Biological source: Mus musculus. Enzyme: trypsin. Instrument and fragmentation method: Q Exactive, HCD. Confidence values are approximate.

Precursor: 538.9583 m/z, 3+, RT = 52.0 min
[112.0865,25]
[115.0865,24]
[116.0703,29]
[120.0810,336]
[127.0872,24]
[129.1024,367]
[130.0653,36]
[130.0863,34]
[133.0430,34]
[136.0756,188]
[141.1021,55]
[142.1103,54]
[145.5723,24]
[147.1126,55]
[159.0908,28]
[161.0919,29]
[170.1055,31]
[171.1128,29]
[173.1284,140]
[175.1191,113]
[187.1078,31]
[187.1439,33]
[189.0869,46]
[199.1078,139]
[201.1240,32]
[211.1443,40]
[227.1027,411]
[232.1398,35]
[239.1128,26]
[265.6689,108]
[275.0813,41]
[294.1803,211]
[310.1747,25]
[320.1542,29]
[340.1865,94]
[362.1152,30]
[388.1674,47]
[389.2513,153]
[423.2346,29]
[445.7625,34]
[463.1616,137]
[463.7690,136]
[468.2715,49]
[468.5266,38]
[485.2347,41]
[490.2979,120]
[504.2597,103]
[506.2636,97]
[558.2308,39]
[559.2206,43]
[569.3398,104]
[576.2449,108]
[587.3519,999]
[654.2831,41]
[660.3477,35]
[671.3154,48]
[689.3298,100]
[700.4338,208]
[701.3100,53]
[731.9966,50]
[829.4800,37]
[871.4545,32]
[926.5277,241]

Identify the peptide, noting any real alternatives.
1) TSNC[Carbamidomethyl]LLPELPTK[GG]K (very likely)

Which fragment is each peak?
y1-H2O = 129.1024, y1-NH3 = 130.0863, Imm-C(cam) = 133.0430, y1 = 147.1126, a2 = 161.0919, internal-PT-CO = 171.1128, b2 = 189.0869, internal-PT = 199.1078, internal-LP = 211.1443, internal-PE = 227.1027, internal-NC[Carbamidomethyl] = 275.0813, y4 2+ = 294.1803, internal-LPE = 340.1865, internal-SNC[Carbamidomethyl] = 362.1152, internal-NC[Carbamidomethyl]L = 388.1674, y2 = 389.2513, b4 = 463.1616, y7 2+ = 463.7690, y3 = 490.2979, b5-H2O = 558.2308, b5-NH3 = 559.2206, y4-H2O = 569.3398, b5 = 576.2449, y4 = 587.3519, b6-H2O = 671.3154, b6 = 689.3298, y5 = 700.4338, y6 = 829.4800, y7 = 926.5277

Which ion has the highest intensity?
The annotation at m/z 587.3519 is y4, which stands for the last 4 residues (PTKK), charge 1+.

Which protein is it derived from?
Telomerase protein component 1 (Tep1, P97499), residues 146 to 158.